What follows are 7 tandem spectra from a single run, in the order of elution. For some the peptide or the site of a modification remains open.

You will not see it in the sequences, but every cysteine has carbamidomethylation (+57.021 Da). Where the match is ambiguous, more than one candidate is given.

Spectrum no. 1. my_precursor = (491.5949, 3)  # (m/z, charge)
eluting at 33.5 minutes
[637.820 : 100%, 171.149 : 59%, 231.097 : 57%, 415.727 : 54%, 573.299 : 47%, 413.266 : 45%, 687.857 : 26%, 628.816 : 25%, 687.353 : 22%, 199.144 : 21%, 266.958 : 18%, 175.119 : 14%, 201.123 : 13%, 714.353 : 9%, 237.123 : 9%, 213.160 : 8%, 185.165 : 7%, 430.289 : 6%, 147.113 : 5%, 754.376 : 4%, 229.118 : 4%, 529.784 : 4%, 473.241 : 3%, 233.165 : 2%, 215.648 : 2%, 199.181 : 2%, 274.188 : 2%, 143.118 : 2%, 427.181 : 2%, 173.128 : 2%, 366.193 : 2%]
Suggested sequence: VVESLDVGQ[Deamidated]DRVR
Certainty: good, 95%
Matched intensity: 80% | Order taken from the database: G8-D10
Annotation:
ion	m/z
a2	171.149
internal-SL-CO	173.128
y1	175.119
b2	199.144
internal-SL	201.123
y3++	215.648
internal-VE	229.118
y2	274.188
y6++	366.193
y3-NH3	413.266
y7++	415.727
y3	430.289
y8++	473.241
y9++	529.784
y10++	573.299
y11-H2O++	628.816
y11++	637.820
y12++	687.353
y12++ M+1	687.857
y6-NH3	714.353

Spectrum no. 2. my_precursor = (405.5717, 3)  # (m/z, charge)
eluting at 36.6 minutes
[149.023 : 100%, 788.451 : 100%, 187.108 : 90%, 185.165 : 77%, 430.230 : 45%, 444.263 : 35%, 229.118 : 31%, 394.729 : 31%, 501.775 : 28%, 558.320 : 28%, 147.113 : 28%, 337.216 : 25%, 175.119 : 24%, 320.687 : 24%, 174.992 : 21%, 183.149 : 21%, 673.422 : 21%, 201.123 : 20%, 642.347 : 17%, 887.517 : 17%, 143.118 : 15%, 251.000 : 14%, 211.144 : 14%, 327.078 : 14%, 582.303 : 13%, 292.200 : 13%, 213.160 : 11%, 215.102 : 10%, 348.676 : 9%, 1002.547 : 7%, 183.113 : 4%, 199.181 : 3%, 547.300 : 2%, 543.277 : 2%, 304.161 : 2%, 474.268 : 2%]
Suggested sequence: VLDVDGKQ[Deamidated]LVK
Certainty: good, 90%
Matched intensity: 61% | Order taken from the database: G6-V10
Annotation:
ion	m/z
y1	147.113
a2	185.165
internal-DV-CO	187.108
internal-LD-CO	201.123
b2	213.160
internal-DV	215.102
internal-LD	229.118
y6++	337.216
y7++	394.729
y8++	444.263
y9++	501.775
y10++	558.320
y6	673.422
y7	788.451
y8	887.517
y9	1002.547

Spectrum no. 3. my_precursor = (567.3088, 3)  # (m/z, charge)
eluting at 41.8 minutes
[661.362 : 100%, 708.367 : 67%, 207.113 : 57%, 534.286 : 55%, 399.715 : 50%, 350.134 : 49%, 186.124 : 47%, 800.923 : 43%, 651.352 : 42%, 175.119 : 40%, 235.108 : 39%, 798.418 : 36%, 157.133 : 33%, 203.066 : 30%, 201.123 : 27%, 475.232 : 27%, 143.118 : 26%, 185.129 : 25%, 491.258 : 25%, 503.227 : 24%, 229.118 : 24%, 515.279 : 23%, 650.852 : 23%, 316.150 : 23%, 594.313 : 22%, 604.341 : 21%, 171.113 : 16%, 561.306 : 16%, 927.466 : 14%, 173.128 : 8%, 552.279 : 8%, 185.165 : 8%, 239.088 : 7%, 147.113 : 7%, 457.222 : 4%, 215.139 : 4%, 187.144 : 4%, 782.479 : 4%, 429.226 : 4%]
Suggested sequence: VGKDLFIQ[Deamidated]HGLTTNR
Certainty: firm, 99%
Matched intensity: 63% | Order taken from the database: F6-I7, T12-N14
Annotation:
ion	m/z
internal-GL-CO	143.118
internal-GL	171.113
y1	175.119
internal-GK	186.124
internal-LT-CO	187.144
internal-DL-CO	201.123
internal-LT	215.139
internal-DL	229.118
y7++	399.715
y4	491.258
y13+++	515.279
y14+++	534.286
precursor-H2O+++	561.306
y10++	594.313
y5	604.341
y11++	650.852
y6	661.362
y12++	708.367
y7	798.418
y14++	800.923
y8	927.466

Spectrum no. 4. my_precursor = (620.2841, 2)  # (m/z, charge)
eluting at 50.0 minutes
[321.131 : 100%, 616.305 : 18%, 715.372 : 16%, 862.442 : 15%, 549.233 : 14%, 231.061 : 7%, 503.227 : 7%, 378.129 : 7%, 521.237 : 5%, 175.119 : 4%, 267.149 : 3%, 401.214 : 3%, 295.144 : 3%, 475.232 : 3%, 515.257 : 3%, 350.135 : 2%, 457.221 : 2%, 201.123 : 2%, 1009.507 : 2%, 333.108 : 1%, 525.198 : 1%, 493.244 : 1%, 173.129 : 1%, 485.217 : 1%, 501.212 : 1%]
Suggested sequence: DDFFVTNPER
Certainty: firm, 99%
Matched intensity: 35% | Order taken from the database: P8-E9
Annotation:
ion	m/z
y1	175.119
b2	231.061
a3	350.135
b3	378.129
y3	401.214
y4	515.257
b4	525.198
y5	616.305
y6	715.372
y7	862.442
y8	1009.507

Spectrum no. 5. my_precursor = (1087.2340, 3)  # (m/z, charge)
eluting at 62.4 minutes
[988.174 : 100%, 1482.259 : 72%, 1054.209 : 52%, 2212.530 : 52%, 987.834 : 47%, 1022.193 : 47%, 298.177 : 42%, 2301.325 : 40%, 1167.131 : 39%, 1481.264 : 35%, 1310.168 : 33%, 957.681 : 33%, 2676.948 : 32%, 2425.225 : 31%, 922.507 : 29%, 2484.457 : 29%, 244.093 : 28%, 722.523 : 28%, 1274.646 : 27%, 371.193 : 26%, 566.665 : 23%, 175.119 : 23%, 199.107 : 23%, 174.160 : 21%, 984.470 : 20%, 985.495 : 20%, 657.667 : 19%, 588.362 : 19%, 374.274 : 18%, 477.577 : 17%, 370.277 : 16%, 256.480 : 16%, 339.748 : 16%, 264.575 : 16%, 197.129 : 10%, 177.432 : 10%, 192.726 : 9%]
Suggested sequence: VPTPTGSATDLTFEAPRETSVEEINEIVKK via the M+1 peak
Certainty: tentative, 60%
Annotation:
ion	m/z
b2	197.129
b3	298.177
y3	374.274
y27+++	987.834
y27+++ M+1	988.174
y22++	1274.646
y23++	1310.168
y27++	1481.264

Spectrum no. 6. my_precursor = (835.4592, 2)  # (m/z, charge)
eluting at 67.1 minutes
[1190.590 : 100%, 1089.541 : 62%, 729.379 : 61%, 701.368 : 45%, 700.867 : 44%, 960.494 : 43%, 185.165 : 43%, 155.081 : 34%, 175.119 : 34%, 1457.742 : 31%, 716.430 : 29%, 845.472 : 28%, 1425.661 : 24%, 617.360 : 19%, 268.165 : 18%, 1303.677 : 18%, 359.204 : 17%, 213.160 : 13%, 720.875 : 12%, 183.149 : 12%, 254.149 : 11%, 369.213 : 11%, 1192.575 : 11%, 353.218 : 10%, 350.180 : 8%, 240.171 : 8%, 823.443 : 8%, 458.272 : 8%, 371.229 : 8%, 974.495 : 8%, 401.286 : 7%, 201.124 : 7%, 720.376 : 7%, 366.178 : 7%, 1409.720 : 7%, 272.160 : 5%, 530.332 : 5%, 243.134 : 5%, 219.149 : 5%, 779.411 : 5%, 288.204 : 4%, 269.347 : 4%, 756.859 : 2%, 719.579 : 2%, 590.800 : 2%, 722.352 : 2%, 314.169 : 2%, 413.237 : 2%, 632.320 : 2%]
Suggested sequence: LVGPLTQ[Deamidated]N[Deamidated]EVSELIR
Certainty: good, 90%
Matched intensity: 78% | Order taken from the database: L1-V2
Annotation:
ion	m/z
internal-GP	155.081
y1	175.119
a2	185.165
b2	213.160
internal-EL	243.134
internal-VGP	254.149
internal-GPL	268.165
y2	288.204
internal-GPLT	369.213
y3	401.286
y4	530.332
y5	617.360
y12++	700.867
y12++ M+1	701.368
y6	716.430
y13-H2O++	720.376
y13++	729.379
y7	845.472
y8	960.494
y9	1089.541
y10	1190.590
y11	1303.677
y13	1457.742

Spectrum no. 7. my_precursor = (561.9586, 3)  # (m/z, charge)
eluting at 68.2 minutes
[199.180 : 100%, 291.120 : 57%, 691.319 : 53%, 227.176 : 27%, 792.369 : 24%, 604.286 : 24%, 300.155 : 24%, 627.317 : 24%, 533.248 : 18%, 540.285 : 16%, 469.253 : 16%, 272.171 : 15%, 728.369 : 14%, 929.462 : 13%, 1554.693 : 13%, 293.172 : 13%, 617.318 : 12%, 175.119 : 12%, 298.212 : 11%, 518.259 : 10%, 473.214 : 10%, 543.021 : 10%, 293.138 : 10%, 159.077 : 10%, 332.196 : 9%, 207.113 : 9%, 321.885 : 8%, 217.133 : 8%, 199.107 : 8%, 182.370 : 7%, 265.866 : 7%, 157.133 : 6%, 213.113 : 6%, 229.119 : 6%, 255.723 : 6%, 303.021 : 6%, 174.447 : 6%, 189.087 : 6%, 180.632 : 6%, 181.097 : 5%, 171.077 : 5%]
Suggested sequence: IIADIFAFTSANM[Oxidation]PR via the M+1 peak
Certainty: firm, 98%
Matched intensity: 64% | Order taken from the database: D4-F8, N12-M13
Annotation:
ion	m/z
internal-SA	159.077
internal-TS-H2O	171.077
y1	175.119
internal-TS	189.087
a2	199.180
b2	227.176
internal-DI	229.119
y2	272.171
b3	298.212
internal-IAD	300.155
internal-IFA	332.196
y4-CH4SO	469.253
y4	533.248
y5-CH4SO	540.285
y5	604.286
y6-CH4SO	627.317
y6	691.319
y7-CH4SO	728.369
y7	792.369

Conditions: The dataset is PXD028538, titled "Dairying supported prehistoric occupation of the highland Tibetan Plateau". Calculus demineralized in EDTA, SP3 protocol (GuHCl, TCEP, CAA, magnetic beads), trypsin digestion, C18 StageTip desalting; nanoACQUITY C18 HSS T3 nanoLC, Q Exactive DDA top-12 HCD, positive mode. Recorded for this sample: extract: SP3 protein extraction, tryptic peptides. Protease for the digest: trypsin. The spectra were recorded on Q Exactive.